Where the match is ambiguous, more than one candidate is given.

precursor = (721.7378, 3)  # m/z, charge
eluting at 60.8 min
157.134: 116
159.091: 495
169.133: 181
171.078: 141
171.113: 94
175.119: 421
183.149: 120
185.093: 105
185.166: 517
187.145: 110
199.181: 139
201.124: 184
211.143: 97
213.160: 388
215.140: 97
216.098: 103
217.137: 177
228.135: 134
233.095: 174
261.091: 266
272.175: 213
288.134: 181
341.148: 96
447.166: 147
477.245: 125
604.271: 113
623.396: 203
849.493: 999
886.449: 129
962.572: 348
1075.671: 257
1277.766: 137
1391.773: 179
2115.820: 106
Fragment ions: [(175.12, "y1 +R"), (623.40, "y5"), (849.49, "y7 +PE"), (962.57, "y8 +L"), (1075.67, "y9 +L"), (1277.77, "y11 +TT"), (1391.77, "y12 +N"), (213.16, "b2 +VL"), (886.45, "b7"), (185.17, "a2"), (183.15, "LP-CO internal"), (187.15, "TL-CO internal"), (211.14, "LP internal"), (215.14, "TL internal"), (216.10, "NT internal"), (228.14, "IN internal"), (233.10, "ME-CO internal"), (261.09, "ME internal"), (447.17, "MEW internal"), (477.25, "LPEH internal"), (159.09, "W immonium")]
What it could be:
1. VLMEWINTTLLPEHIVVR [fairly confident, 90%]
Molecular formula: C100H163N25O26S
Calculated monoisotopic mass: 2162.1922 Da
Explained intensity: 75%
Bond coverage: 8 of 17
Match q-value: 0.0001
From protein: Gamma-parvin (Parvg, Q9ERD8)
Position in protein: 49-66
Taxon: Mus musculus
Measured neutral mass: 2162.192 Da

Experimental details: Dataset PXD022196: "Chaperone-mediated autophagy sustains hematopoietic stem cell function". The sample is from Mus musculus. Experimental condition: material: LSK cells (Lin- Sca-1+ c-Kit+ hematopoietic stem and progenitor cells); method: GeLC-MS/MS, Q Exactive HF, positive ion mode; fraction: gel band 04. Peptides were generated by digestion with trypsin.